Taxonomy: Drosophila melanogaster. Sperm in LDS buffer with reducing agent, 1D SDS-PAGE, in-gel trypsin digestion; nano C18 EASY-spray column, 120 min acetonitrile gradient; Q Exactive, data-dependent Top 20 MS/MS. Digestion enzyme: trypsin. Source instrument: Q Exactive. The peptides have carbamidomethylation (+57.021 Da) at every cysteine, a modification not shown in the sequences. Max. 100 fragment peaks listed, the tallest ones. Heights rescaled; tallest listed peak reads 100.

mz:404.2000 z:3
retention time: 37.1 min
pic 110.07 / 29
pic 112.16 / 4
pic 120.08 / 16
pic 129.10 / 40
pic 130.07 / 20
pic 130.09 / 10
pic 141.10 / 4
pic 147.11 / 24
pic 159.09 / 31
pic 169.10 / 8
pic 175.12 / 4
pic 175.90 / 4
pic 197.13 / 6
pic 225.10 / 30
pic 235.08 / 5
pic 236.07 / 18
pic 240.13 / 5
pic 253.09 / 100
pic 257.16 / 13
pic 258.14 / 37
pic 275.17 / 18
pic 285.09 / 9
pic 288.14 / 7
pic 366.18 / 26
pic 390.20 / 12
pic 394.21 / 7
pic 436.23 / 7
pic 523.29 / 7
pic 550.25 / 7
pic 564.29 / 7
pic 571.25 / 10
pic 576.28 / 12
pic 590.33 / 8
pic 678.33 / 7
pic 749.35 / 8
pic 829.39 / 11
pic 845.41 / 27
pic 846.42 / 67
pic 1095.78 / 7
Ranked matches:
1. IDHPATWDQK (0.99)
Molecular formula: C54H79N15O17; Calculated monoisotopic mass: 1209.5778 Da; Cleavages seen: 5 of 9; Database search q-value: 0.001; Neutral mass: 1209.578 Da; Residues the ladder does not order: I1-H3, P4-T6
Peak annotations:
110.07: H immonium
129.10: y1-H2O
130.09: y1-NH3
147.11: y1
159.09: W immonium
257.16: y2-H2O
258.14: y2-NH3
275.17: y2
366.18: b3
390.20: y3
571.25: internal PATWD
576.28: y4
845.41: y7